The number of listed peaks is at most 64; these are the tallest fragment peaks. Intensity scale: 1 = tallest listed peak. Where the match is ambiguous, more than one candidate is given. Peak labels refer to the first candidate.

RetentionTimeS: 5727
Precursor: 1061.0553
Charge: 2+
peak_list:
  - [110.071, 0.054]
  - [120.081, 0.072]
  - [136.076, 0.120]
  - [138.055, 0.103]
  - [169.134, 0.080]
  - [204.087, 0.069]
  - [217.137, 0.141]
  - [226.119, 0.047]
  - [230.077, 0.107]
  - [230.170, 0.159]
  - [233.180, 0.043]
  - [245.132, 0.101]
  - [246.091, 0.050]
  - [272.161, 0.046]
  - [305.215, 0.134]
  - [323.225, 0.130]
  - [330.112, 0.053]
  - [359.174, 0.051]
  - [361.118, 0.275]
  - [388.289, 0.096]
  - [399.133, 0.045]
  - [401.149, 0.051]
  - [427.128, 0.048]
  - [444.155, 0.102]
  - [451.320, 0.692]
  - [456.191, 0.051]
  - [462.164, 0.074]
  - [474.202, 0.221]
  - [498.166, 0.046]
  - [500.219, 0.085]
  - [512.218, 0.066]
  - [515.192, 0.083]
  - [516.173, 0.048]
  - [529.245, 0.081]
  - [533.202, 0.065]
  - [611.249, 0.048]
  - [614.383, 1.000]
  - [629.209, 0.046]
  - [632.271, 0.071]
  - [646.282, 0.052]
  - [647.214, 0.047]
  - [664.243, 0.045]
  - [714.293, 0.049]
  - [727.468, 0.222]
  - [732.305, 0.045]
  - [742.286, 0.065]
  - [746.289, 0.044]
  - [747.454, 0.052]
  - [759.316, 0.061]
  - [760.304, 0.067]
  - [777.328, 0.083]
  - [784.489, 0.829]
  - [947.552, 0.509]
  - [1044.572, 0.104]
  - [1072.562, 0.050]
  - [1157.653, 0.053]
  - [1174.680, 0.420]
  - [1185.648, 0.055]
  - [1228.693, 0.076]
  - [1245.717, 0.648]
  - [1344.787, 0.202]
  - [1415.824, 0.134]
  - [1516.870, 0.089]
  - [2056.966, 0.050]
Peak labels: 614.383 -> y2 | 784.489 -> y4 | 451.320 -> y1 | 1245.717 -> y8 | 947.552 -> y5 | 1174.680 -> y7 | 361.118 -> internal-MND | 727.468 -> y3 | 474.202 -> b4 | 1344.787 -> y9 | 217.137 -> a2 | 305.215 -> intact tag | 1415.824 -> y10 | 136.076 -> immonium Y | 230.077 -> internal-ND | 1044.572 -> y6-17 | 245.132 -> b2 | 1516.870 -> y11 | 777.328 -> b7 | 1228.693 -> y8-17 | 462.164 -> internal-NDMT | 760.304 -> b7-17 | 759.316 -> b7-18 | 1157.653 -> y7-17 | 456.191 -> b4-18 | 359.174 -> b3 | 246.091 -> internal-MN | 272.161 -> internal-TAV
Best hit: LMNDMTAVALNYGIYK[TMTpro] - 99%
Modifications: a TMTpro tag on K16
Source protein: Heat shock protein 105 kDa (Hsph1, Q66HA8)
Protein's organism: Rattus norvegicus
Observed mass: 2120.096 Da
Residues the ladder does not order: L1-M2, L10-N11

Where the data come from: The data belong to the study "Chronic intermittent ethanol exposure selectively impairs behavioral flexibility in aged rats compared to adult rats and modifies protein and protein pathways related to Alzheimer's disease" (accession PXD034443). The sample under study is from Rattus norvegicus. Proteolytic enzyme: trypsin. The spectra were recorded on Q Exactive HF.